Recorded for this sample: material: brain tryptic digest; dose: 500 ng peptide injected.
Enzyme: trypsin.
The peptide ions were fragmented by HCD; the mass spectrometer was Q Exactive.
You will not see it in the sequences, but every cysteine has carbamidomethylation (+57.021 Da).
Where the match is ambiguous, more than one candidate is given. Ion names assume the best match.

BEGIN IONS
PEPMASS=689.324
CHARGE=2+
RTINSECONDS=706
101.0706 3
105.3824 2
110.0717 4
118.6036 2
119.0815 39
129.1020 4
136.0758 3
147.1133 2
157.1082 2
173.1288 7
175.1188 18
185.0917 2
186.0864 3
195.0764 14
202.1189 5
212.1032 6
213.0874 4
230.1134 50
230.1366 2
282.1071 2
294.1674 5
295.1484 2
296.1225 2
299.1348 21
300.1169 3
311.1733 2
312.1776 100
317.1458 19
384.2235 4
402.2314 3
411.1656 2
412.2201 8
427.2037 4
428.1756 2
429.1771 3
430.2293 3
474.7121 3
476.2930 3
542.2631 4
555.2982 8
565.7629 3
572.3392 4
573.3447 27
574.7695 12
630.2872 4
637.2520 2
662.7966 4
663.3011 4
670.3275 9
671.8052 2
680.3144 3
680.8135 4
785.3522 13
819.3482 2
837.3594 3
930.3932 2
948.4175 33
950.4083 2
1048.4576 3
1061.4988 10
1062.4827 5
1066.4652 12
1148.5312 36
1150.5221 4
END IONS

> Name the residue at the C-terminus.
Arginine, written R.

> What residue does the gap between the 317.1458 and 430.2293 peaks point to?
A gap of 113.0835 fits leucine or isoleucine (L/I), residue mass 113.0841.

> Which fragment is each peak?
* 175.12 = y1 +R
* 312.18 = y2 +H
* 427.20 = y3 +N(+0.98)
* 555.30 = y4 +K
* 670.33 = y5 +D
* 785.35 = y6 +D
* 948.42 = y7 +Y
* 474.71 = y7^2+
* 1061.50 = y8 +I
* 1148.53 = y9 +S
* 574.77 = y9^2+
* 230.11 = b2 +TQ
* 317.15 = b3 +S
* 430.23 = b4 +I
* 1066.47 = b9
* 157.11 = y1-18
* 294.17 = y2-18
* 295.15 = y2-17
* 565.76 = y9-18^2+
* 630.29 = y10-17^2+
* 212.10 = b2-18
* 213.09 = b2-17
* 299.13 = b3-18
* 300.12 = b3-17
* 412.22 = b4-18
* 1048.46 = b9-18
* 202.12 = a2
* 402.23 = a4
* 680.31 = prec-18^2+
* 680.81 = prec-17^2+
* 101.07 = immonium Q
* 110.07 = immonium H
* 136.08 = immonium Y

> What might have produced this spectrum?
TQSIYDDKN(+0.98)HR
Confidence: very strong

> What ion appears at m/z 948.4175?
m/z 948.4175: y7, the last 7 residues (YDDKNHR), charge 1+.

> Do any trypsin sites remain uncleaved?
Missed after K8; count 1.

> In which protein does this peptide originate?
Excitatory amino acid transporter 2 (Slc1a2, P43006), residues 518 to 528; number of other genes with the same peptide: 1.

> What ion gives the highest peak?
The signal at m/z 312.1776 is annotated y2: the last 2 residues (HR), charge 1+.